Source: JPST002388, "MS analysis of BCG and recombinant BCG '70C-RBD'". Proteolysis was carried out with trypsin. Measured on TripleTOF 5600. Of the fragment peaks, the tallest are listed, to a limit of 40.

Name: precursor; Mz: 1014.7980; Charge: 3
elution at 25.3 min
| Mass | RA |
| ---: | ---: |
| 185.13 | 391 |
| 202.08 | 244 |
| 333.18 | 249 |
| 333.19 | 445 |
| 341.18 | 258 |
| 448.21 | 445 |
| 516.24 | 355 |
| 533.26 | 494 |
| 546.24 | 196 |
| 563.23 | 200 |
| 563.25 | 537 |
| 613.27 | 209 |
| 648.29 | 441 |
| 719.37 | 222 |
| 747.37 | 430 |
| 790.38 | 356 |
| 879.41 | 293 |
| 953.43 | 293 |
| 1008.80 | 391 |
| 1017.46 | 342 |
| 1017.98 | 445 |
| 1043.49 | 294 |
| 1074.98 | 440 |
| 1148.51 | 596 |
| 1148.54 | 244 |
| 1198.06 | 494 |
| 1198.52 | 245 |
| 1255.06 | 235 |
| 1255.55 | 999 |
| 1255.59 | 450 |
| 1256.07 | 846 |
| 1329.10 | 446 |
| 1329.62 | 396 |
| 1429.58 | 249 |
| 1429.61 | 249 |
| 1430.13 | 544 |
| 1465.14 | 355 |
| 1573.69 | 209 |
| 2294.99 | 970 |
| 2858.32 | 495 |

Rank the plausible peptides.
1) IASNFDVFDFELAAEHM(+15.99)DALGGLN(+0.98)DGTR - 0.98

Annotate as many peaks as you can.
185.13 = b2, 202.08 = SN internal, 333.19 = y3, 448.21 = y4, 516.24 = b5-NH3, 533.26 = b5, 546.24 = y5-NH3, 563.23 = y5, 648.29 = b6, 719.37 = a7, 747.37 = b7, 790.38 = y8, 879.41 = y17++, 953.43 = y26+++, 1008.80 = parent-H2O+++, 1017.46 = y19++, 1017.98 = y19++ isotope, 1074.98 = y20++, 1148.51 = y21++, 1198.06 = y22++, 1255.55 = y23++, 1329.10 = y24++, 1429.61 = y26++, 1430.13 = y26++ isotope, 1465.14 = y27++, 1573.69 = y15, 2858.32 = y26